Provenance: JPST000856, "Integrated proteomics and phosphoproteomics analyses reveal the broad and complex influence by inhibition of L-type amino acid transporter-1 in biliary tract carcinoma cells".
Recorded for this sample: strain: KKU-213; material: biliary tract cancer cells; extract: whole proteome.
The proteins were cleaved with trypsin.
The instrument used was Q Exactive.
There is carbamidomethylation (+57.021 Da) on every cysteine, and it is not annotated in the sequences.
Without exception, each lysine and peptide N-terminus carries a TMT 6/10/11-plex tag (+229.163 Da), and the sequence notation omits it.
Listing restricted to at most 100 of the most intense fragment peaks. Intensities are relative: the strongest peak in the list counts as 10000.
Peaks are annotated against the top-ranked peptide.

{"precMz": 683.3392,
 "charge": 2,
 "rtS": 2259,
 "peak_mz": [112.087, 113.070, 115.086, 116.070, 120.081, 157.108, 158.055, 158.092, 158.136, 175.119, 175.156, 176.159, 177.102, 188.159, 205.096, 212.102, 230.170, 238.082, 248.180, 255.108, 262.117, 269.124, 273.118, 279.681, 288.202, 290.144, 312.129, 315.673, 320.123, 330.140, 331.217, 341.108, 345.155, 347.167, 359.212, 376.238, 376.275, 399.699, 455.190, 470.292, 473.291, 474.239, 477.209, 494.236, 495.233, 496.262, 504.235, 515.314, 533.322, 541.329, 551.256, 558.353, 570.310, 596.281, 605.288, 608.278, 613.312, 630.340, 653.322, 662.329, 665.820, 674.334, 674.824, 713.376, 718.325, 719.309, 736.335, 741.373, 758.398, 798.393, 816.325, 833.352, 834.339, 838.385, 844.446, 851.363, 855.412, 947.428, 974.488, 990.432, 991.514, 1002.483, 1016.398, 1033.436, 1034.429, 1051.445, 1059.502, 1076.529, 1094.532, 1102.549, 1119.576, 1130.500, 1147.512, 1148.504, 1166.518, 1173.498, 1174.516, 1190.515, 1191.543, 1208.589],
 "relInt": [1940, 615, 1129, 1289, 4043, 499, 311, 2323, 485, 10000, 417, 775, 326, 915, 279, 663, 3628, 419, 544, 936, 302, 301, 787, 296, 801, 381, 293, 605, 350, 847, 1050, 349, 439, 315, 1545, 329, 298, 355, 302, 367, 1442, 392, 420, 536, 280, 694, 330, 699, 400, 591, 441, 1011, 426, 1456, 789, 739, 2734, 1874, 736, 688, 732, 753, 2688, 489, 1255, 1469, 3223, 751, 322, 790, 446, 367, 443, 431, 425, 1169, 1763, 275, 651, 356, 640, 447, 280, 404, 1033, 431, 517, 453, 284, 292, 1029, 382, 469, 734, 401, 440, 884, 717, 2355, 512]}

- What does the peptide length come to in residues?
  It has 10 residues.

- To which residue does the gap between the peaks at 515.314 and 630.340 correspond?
  Observed 115.026, residue mass 115.027, matched to aspartate (D).

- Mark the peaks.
  - 175.119: y(1) +R
- 290.144: y(2) +D
- 347.167: y(3) +G
- 494.236: y(4) +F
- 551.256: y(5) +G
- 608.278: y(6) +G
- 736.335: y(7) +Q
- 851.363: y(8) +D
- 504.235: y(9)²⁺ +R
- 359.212: b(1) +E
- 515.314: b(2) +R
- 630.340: b(3) +D
- 758.398: b(4) +Q
- 1076.529: b(8)
- 596.281: b(9)²⁺ +D
- 157.108: y(1)-H2O
- 158.092: y(1)-NH3
- 273.118: y(2)-NH3
- 330.140: y(3)-NH3
- 477.209: y(4)-NH3
- 718.325: y(7)-H2O
- 719.309: y(7)-NH3
- 833.352: y(8)-H2O
- 834.339: y(8)-NH3
- 990.432: y(9)-NH3
- 495.233: y(9)-H2O²⁺
- 613.312: b(3)-NH3
- 741.373: b(4)-NH3
- 798.393: b(5)-NH3
- 399.699: b(5)-NH3²⁺
- 855.412: b(6)-NH3
- 1002.483: b(7)-NH3
- 1059.502: b(8)-NH3
- 331.217: a(1)
- 674.334: p-H2O²⁺
- 674.824: p-NH3²⁺
- 177.102: int. GF-CO
- 205.096: int. GF
- 262.117: int. GGF
- 320.123: int. FGD
- 112.087: Imm-R-NH3
- 120.081: Imm-F
- 230.170: cleaved tag

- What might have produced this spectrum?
  1. ERDQGGFGDR - 0.99

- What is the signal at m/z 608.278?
  m/z 608.278 is labelled y(6), which refers to the last 6 residues (GGFGDR), charge 1+.

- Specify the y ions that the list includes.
  y1, y2, y3, y4, y5, y6, y7, y8 and y9.

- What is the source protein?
  Far upstream element-binding protein 2 (KHSRP, Q92945), residues 305 to 314.